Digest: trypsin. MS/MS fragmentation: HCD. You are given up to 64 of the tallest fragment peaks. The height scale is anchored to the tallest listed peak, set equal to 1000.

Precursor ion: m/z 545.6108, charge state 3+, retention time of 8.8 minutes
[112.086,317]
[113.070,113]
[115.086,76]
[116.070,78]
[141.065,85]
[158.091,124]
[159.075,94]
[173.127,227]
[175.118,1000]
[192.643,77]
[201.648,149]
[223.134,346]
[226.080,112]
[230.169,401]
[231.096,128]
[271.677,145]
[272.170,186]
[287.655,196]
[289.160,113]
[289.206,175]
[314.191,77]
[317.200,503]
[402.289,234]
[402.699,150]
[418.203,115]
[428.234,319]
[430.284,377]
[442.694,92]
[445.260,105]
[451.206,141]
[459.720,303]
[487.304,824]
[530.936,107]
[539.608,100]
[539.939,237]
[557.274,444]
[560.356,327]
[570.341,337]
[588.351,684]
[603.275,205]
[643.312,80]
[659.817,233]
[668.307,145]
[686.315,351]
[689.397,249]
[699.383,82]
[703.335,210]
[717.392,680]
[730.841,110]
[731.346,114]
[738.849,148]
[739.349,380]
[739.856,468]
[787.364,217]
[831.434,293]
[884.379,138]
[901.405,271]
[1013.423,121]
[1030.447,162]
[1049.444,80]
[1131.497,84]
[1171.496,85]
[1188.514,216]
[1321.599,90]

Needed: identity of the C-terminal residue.
R = arginine.

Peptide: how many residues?
12 amino acid residues.

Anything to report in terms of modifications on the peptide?
Yes, report a TMT 6/10/11-plex tag on the N-terminus.

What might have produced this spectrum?
[+229.1629]-SIGTENTEENRR (confidence 99%)

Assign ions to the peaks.
- y1, 175.118
- b3, 487.304
- b4, 588.351
- b5, 717.392
- b1, 317.200
- y4-NH3, 557.274
- cleaved tag, 230.169
- b2, 430.284
- y5-NH3, 686.315
- y3(2+), 223.134
- b4-H2O, 570.341
- a4, 560.356
- y3-NH3, 428.234
- R-NH3 immonium, 112.086
- y7(2+), 459.720
- b6, 831.434
- y7-NH3, 901.405
- a5, 689.397
- prec-NH3(3+), 539.939
- a2, 402.289
- y11(2+), 659.817
- y6-NH3, 787.364
- y10-NH3, 1188.514
- y10(2+), 603.275
- y4(2+), 287.655
- a1, 289.206
- y8-NH3, 1030.447
- y6(2+), 402.699
- y7-NH3(2+), 451.206
- TE internal, 231.096
- y1-NH3, 158.091
- y3, 445.260
- prec-H2O(3+), 539.608
- GT internal, 159.075
- GT-H2O internal, 141.065
- y9-NH3, 1131.497
- b5-H2O, 699.383
- y2-NH3, 314.191

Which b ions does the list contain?
b1, b2, b3, b4, b5 and b6.